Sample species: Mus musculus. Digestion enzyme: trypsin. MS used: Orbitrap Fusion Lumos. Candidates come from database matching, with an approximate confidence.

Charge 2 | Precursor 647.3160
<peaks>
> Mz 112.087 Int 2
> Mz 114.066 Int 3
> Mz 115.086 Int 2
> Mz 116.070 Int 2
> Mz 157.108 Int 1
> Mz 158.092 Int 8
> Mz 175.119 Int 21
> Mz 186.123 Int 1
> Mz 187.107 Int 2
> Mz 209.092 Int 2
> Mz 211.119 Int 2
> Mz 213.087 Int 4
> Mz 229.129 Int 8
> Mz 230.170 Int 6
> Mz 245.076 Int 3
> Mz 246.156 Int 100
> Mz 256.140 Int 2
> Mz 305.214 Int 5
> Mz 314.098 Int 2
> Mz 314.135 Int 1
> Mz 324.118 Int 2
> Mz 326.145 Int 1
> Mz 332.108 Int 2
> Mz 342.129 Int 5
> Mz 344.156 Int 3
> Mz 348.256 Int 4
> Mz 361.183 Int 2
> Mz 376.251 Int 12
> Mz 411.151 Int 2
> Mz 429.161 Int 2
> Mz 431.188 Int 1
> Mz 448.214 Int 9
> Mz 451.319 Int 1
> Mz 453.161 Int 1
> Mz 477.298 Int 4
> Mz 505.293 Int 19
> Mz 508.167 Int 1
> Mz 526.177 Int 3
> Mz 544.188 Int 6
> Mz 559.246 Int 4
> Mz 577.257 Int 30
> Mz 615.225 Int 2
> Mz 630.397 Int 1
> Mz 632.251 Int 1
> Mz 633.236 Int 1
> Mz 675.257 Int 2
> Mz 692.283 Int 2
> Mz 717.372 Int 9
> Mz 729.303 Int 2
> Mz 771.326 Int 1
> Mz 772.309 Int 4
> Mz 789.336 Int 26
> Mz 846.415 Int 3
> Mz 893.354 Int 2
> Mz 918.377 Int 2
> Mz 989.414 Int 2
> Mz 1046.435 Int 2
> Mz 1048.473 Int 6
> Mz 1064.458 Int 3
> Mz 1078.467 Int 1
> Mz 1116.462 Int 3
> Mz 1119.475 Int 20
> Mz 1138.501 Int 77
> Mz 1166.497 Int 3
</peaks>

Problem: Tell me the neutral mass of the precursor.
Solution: The calculation (m/z − 1.00728) × 2 returns 1292.617 Da.

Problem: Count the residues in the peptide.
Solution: The peptide is 9 residues long.

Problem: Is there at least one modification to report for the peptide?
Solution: Yes, modified as follows: a TMTpro tag on the N-terminus and deamidation on N7.

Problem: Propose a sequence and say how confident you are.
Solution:
* (+304.21)-AEPDESN(+0.98)AR | 99%

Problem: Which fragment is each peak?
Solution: 112.09: R-NH3 immonium, 157.11: y1-H2O+, 158.09: y1-NH3+, 175.12: y1+, 213.09: PD internal, 229.13: y2-NH3+, 245.08: DE internal, 246.16: y2+, 305.21: whole tag, 314.10: DES-H2O internal, 324.12: EPD-H2O internal, 332.11: DES internal, 342.13: EPD internal, 344.16: y3-NH3+, 348.26: a1+, 361.18: y3+, 376.25: b1+, 429.16: PDES internal, 431.19: y4-NH3+, 448.21: y4+, 477.30: a2+, 505.29: b2+, 544.19: PDESN(+0.98) internal, 559.25: y5-H2O+, 577.26: y5+, 615.23: PDESN(+0.98)A internal, 675.26: y6-NH3+, 692.28: y6+, 717.37: b4+, 771.33: y7-H2O+, 772.31: y7-NH3+, 789.34: y7+, 846.42: b5+, 918.38: y8+, 1048.47: b7+